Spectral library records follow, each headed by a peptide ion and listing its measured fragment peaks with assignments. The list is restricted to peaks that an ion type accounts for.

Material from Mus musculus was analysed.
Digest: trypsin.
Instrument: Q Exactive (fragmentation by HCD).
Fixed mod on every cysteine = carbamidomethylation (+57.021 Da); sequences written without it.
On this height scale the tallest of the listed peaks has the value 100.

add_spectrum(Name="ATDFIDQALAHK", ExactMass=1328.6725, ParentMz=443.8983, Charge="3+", peak_mz=[101.071, 110.071, 120.081, 129.102, 130.086, 145.097, 147.112, 155.081, 173.092, 266.160, 270.107, 284.171, 288.118, 315.129, 322.186, 325.684, 337.197, 346.140, 355.207, 364.150, 428.212, 448.254, 468.292, 530.261, 539.330, 645.283, 650.362, 667.389, 764.403, 782.413, 877.486, 895.498, 1042.558], intensity=[9, 38, 100, 10, 13, 76, 18, 21, 37, 21, 14, 49, 10, 13, 9, 9, 8, 5, 41, 15, 5, 10, 26, 5, 26, 5, 21, 10, 8, 79, 6, 36, 6], annotation=["Q immonium", "H immonium", "F immonium", "y(1)-H2O", "y(1)-NH3", "a(2)", "y(1)", "b(2)-H2O", "b(2)", "y(2)-H2O", "b(3)-H2O", "y(2)", "b(3)", "internal DQA", "internal LAH", "y(6)-NH3^2", "y(3)-H2O", "internal TDF-H2O", "y(3)", "internal TDF", "internal IDQA", "y(8)^2", "y(4)", "b(5)-H2O", "y(5)", "b(6)-H2O", "y(6)-NH3", "y(6)", "y(7)-H2O", "y(7)", "y(8)-H2O", "y(8)", "y(9)"])
Confidence: confident, 99%